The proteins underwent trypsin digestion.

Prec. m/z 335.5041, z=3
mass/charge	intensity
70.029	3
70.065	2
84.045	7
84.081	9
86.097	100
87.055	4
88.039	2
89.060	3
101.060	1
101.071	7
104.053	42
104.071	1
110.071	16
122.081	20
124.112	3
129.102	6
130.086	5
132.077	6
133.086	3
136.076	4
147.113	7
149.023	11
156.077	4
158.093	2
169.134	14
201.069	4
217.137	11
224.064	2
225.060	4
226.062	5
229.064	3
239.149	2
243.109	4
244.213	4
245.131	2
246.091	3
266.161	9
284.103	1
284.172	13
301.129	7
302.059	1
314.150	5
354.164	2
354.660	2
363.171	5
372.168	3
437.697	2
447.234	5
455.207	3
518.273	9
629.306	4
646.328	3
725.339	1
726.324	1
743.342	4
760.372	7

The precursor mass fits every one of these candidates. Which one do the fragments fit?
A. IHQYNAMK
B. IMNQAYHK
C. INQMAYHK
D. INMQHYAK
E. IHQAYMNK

Selected: B, IMNQAYHK.

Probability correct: 99%
Peak annotations: 147.11 [y1], 284.17 [y2], 447.23 [y3], 518.27 [y4], 646.33 [y5], 760.37 [y6], 245.13 [b2], 129.10 [y1-H2O], 130.09 [y1-NH3], 266.16 [y2-H2O], 629.31 [y5-NH3], 743.34 [y6-NH3], 437.70 [y7-NH3++], 217.14 [a2], 243.11 [int(NQ)], 246.09 [int(MN)], 301.13 [int(YH)], 372.17 [int(AYH)], 84.05 [imm(Q-NH3)], 84.08 [imm(K-NH3)], 86.10 [imm(L/I)], 87.06 [imm(N)], 101.07 [imm(Q)], 104.05 [imm(M)], 110.07 [imm(H)], 136.08 [imm(Y)]